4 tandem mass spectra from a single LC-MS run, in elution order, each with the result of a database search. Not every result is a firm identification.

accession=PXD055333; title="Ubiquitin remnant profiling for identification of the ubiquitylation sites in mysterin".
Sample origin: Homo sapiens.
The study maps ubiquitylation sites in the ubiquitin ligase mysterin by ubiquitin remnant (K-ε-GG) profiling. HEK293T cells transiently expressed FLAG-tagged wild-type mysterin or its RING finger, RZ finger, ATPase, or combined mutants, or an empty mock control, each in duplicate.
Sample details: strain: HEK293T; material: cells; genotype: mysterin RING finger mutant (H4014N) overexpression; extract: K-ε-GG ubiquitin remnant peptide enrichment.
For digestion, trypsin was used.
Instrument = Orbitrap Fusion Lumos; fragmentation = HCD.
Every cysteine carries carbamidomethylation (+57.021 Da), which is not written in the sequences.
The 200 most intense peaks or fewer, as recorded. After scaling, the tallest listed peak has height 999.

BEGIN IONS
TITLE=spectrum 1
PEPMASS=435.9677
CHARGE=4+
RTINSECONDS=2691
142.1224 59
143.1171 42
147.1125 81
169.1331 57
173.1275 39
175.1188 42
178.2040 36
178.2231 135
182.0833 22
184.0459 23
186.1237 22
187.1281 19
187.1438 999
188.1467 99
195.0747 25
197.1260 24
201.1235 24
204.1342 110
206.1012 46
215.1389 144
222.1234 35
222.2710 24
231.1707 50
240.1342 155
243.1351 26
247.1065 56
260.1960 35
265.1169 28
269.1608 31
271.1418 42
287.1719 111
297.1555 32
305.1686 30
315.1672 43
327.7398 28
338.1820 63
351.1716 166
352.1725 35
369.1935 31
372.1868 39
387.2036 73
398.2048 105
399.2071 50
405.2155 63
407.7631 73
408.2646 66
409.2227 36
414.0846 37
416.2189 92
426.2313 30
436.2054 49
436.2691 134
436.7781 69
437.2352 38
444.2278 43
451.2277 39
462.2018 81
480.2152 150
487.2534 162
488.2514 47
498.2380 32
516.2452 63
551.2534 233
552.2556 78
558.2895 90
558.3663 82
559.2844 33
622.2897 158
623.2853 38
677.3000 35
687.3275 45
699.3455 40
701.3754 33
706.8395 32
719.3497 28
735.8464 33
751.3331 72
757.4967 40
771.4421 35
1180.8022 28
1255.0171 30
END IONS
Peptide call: TIEKFEK[+114.0429]EAAEM[+15.9949]GK
Confidence: 0.65
Also possible: TIEK[+114.0429]FEKEAAEM[+15.9949]GK (0.35)
Assigned peaks (first sequence): 187.1438 a_2; 551.2534 y_5; 351.1716 y_3; 487.2534 b_7-17^2; 622.2897 y_6; 480.2152 y_4; 215.1389 b_2; 287.1719 y_3-64; 204.1342 y_2; 188.1467 a_2 iso1; 416.2189 y_4-64; 558.2895 y_6-64; 462.2018 y_4-18; 147.1125 y_1; 552.2556 y_5 iso1; 387.2036 int(EKF-18); 751.3331 y_7; 405.2155 int(EKF); 687.3275 b_11-17^2; 699.3455 y_11^2; 372.1868 int(EK[+114.0429]); 352.1725 y_3 iso1; 243.1351 int(IE); 197.1260 b_2-18; 186.1237 y_2-18

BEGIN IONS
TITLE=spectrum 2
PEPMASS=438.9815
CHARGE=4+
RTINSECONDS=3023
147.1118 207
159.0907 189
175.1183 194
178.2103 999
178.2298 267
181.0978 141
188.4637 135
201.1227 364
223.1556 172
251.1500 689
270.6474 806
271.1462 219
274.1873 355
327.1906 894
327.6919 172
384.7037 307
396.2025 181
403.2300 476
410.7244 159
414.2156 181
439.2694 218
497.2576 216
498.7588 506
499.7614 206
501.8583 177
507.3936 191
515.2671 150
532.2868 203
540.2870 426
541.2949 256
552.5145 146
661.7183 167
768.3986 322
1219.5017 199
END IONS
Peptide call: HLYTK[+114.0429]DIDIHEVR
Confidence: 0.99
Also possible: n/a
Modified residues: a diglycine remnant of ubiquitin on K5 | Theoretical neutral mass: 1751.8955 Da
Assigned peaks: 327.1906 y_5^2; 270.6474 y_4^2; 251.1500 b_2; 498.7588 y_8^2; 403.2300 y_3; 540.2870 y_4; 274.1873 y_2; 768.3986 y_6; 384.7037 y_6^2; 541.2949 y_4 iso1; 271.1462 y_4^2 iso1; 175.1183 y_1; 396.2025 b_3-18; 414.2156 b_3; 327.6919 y_5^2 iso1; 223.1556 a_2; 515.2671 b_4

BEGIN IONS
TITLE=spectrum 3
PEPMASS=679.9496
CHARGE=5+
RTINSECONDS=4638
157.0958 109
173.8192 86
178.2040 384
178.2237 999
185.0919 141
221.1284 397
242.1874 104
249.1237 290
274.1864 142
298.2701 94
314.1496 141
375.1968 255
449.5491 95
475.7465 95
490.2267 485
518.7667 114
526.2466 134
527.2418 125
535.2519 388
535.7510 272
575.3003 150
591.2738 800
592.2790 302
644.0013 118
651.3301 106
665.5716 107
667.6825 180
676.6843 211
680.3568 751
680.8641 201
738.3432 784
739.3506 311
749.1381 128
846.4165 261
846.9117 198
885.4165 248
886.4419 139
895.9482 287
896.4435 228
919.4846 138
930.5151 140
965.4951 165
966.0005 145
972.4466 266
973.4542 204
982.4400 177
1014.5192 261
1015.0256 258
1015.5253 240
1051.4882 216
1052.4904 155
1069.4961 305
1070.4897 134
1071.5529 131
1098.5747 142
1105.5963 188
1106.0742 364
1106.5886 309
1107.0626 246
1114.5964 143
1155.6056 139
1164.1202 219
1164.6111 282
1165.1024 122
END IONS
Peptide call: LKETAENSLK[+114.0429]KPVTDCVISVPSFFTDAER
Confidence: 0.60
Also possible: LKETAENSLKK[+114.0429]PVTDCVISVPSFFTDAER (0.20); LK[+114.0429]ETAENSLKKPVTDCVISVPSFFTDAER (0.10)
Assigned peaks (first sequence): 591.2738 y_5; 738.3432 y_6; 490.2267 y_4; 221.1284 int(FT-28); 535.2519 y_9^2; 1106.0742 b_19-17^2; 739.3506 y_6 iso1; 1069.4961 y_9; 592.2790 y_5 iso1; 249.1237 int(FT); 535.7510 y_9^2 iso1; 972.4466 y_8; 1014.5192 b_17^2; 1015.0256 b_17^2 iso1; 375.1968 y_3; 885.4165 y_7; 1015.5253 b_17^2 iso2; 1164.1202 b_20^2; 1051.4882 y_9-18; 676.6843 b_17^3; 973.4542 y_8 iso1; 1105.5963 b_19-18^2; 1052.4904 y_9-18 iso1; 1114.5964 b_19^2; 185.0919 int(PS); 1155.6056 b_20-17^2; 526.2466 y_9-18^2; 157.0958 int(PS-28); 242.1874 b_2

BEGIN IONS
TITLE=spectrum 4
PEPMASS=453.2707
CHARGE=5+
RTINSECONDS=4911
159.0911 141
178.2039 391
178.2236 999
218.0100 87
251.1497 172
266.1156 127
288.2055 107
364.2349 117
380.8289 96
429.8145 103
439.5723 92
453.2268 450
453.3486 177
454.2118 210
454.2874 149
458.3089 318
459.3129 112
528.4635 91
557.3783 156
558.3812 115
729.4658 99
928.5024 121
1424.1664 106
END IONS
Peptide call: LLHPPSHWPLIK[+114.0429]ATVGLIR
Confidence: 0.90
Also possible: n/a
Modified residues: a diglycine remnant of ubiquitin on K12 | Theoretical neutral mass: 2261.3161 Da
Assigned peaks: 458.3089 y_4; 557.3783 y_5; 159.0911 immonium W; 364.2349 b_3; 558.3812 y_5 iso1; 459.3129 y_4 iso1; 288.2055 y_2; 729.4658 y_7